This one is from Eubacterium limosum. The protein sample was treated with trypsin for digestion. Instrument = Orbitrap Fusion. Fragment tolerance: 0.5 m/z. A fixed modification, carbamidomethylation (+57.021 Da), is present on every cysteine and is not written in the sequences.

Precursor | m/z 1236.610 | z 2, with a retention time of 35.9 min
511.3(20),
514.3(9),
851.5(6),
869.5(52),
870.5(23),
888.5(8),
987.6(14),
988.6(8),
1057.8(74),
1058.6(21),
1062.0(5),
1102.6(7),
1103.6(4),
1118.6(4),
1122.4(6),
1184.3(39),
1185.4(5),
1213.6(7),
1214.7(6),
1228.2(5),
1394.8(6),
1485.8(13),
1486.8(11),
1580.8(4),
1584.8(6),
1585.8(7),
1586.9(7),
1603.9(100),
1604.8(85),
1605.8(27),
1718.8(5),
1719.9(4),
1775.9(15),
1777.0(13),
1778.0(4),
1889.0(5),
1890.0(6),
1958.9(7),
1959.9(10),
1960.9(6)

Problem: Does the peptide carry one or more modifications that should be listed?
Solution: None to report.

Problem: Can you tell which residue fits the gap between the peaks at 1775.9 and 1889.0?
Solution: The residue matching the gap of 113.1 is leucine or isoleucine (L/I), residue mass 113.1.

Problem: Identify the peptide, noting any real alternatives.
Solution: TKEPGALGDPLYQDVCTIFYGK (confident, 99%)

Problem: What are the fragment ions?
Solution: 514.3 [y4], 851.5 [b9-H2O], 869.5 [b9], 888.5 [y7], 987.6 [y8], 988.6 [y8 iso1], 1057.8 [y19^2+], 1102.6 [y9], 1103.6 [y9 iso1], 1122.4 [y20^2+], 1213.6 [y10-NH3], 1485.8 [b14], 1486.8 [b14 iso1], 1584.8 [b15], 1585.8 [y13-H2O], 1603.9 [y13], 1604.8 [y13 iso1], 1718.8 [y14], 1719.9 [y14 iso1], 1775.9 [y15], 1777.0 [y15 iso1], 1889.0 [y16], 1890.0 [y16 iso1], 1958.9 [b18], 1959.9 [y17], 1960.9 [y17 iso1]

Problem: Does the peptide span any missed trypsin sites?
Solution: Uncut after K2; total 1.